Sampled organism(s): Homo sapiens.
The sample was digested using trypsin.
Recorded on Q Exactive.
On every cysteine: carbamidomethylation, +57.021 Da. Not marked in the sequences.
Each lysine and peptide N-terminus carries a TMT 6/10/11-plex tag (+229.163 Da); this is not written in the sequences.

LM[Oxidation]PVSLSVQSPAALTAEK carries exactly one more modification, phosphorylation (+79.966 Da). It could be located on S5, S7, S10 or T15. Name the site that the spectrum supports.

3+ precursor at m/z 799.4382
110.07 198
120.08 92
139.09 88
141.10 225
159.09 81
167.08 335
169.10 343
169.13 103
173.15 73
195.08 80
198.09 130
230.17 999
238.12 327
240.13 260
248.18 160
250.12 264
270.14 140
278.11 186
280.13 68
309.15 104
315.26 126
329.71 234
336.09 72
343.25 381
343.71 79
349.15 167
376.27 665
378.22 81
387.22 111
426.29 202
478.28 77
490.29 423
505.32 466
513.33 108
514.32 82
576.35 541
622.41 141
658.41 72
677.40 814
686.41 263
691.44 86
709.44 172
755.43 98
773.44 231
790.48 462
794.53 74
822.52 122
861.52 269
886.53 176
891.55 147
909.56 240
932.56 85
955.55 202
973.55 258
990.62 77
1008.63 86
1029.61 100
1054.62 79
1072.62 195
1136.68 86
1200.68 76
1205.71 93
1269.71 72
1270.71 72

The location is S10: LM[Oxidation]PVSLSVQS[Phospho]PAALTAEK. Fits S10, not S7: b7 at 973.55, b8 at 1072.62 and b9 at 1200.68. Fits S10, not S5: b5 at 773.44, b7 at 973.55 and b8 at 1072.62. Ion evidence (y4 at 677.40, y5 at 790.48 and y6 at 861.52) fits S10, not T15.

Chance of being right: 99%
Ion assignments: 141.10: internal PA-CO, 169.10: internal PA, 230.17: intact tag, 240.13: internal PAA, 315.26: a1, 336.09: internal S[Phospho]PA, 343.25: b1, 376.27: y1, 387.22: internal VSLS, 426.29: b2-CH4SO, 490.29: b2, 505.32: y2, 576.35: y3, 622.41: b4-CH4SO, 658.41: a4, 677.40: y4, 686.41: b4, 709.44: b5-CH4SO, 755.43: b5-H2O, 773.44: b5, 790.48: y5, 822.52: b6-CH4SO, 861.52: y6, 886.53: b6, 909.56: b7-CH4SO, 932.56: y7, 955.55: b7-H2O, 973.55: b7, 1008.63: b8-CH4SO, 1029.61: y8, 1054.62: b8-H2O, 1072.62: b8, 1136.68: b9-CH4SO, 1200.68: b9, 1269.71: b10-H3PO4, 1270.71: b10-H3PO4 isotope